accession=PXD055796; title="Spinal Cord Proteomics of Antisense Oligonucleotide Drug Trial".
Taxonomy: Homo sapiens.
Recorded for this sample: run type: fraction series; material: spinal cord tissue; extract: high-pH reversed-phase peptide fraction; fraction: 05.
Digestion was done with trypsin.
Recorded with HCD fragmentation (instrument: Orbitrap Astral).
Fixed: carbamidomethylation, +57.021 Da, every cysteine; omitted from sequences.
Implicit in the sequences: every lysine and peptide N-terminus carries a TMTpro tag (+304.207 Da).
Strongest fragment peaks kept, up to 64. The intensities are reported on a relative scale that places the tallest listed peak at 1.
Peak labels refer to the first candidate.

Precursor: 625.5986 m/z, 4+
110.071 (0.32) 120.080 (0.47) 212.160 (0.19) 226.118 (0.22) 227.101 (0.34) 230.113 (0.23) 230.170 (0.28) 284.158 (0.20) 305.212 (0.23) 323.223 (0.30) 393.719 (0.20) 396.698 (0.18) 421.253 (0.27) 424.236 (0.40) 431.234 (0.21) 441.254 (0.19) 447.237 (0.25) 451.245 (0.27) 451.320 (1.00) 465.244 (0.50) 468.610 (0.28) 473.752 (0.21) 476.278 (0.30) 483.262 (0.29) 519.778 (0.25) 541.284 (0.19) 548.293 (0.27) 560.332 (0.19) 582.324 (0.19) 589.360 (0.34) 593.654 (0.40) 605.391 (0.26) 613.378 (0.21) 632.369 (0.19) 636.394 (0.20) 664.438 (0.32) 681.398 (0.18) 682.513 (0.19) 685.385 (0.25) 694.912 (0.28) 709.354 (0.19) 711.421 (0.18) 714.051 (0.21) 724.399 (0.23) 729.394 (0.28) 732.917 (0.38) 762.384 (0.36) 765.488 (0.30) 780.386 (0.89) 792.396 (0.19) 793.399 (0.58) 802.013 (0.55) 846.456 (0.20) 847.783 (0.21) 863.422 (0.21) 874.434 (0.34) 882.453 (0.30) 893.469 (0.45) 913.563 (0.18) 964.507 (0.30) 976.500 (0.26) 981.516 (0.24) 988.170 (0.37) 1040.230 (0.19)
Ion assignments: 305.21 is intact tag, 451.32 is y1, 465.24 is b1, 664.44 is y3, 724.40 is y11-NH3(2+), 732.92 is y11(2+), 762.38 is b4-H2O, 780.39 is b4, 893.47 is b5, 964.51 is b6
Ranked matches:
* CLDSIAATTQAQGLTNVK - 90%
Elemental formula: C94[13C]14H185N25[15N]4O35S
Calculated mass: 2498.3660 Da
Share of listed intensity explained: 25%
Source protein: Methyltransferase-like 26 (METTL26, Q96S19)
Protein positions: 63-80
Taxon: Homo sapiens